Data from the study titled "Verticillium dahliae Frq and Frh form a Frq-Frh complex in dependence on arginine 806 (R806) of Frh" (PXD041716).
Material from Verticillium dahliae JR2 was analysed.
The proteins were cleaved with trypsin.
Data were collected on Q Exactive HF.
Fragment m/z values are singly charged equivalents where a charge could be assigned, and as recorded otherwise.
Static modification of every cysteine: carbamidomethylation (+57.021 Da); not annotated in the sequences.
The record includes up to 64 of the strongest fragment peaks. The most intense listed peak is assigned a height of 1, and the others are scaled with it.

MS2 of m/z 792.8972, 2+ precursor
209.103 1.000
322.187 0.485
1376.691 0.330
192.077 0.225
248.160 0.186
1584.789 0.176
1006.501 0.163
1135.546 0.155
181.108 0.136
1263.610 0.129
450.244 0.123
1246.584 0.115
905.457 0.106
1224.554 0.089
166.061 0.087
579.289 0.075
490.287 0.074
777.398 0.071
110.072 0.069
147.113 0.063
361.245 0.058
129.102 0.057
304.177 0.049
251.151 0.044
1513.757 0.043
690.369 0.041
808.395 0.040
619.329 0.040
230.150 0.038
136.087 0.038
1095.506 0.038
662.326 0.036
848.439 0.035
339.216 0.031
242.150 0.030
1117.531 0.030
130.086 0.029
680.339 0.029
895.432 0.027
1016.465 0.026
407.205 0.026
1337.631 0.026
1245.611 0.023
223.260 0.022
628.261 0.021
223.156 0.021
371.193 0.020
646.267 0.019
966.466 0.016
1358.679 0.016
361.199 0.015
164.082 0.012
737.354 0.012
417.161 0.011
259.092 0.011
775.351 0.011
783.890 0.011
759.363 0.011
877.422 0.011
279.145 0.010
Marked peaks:
147.113 → y1
248.160 → y2
361.245 → y3
490.287 → y4
619.329 → y5
690.369 → y6
777.398 → y7
848.439 → y8
905.457 → y9
1006.501 → y10
1135.546 → y11
1263.610 → y12
1376.691 → y13
1513.757 → y14
209.103 → b2
322.187 → b3
450.244 → b4
579.289 → b5
680.339 → b6
737.354 → b7
808.395 → b8
895.432 → b9
966.466 → b10
1095.506 → b11
1224.554 → b12
1337.631 → b13
129.102 → y1-H2O
130.086 → y1-NH3
230.150 → y2-H2O
1117.531 → y11-H2O
1245.611 → y12-H2O
1246.584 → y12-NH3
1358.679 → y13-H2O
304.177 → b3-H2O
662.326 → b6-H2O
877.422 → b9-H2O
181.108 → a2
783.890 → parent-H2O(2+)
1584.789 → parent
223.156 → int HL-CO
242.150 → int LQ
251.151 → int HL
259.092 → int EE
371.193 → int LQE
417.161 → int SAEE
110.072 → imm H
Candidate sequences:
1. AHLQETGASAEEITK | high, 99%
Modified residues: none; Chemical formula: C66H109N19O26; Source protein: Translationally-controlled tumor protein homolog (BJF96_g3168, A0A2J8C9B1); Precursor neutral mass: 1583.780 Da; Order not shown by the fragments: none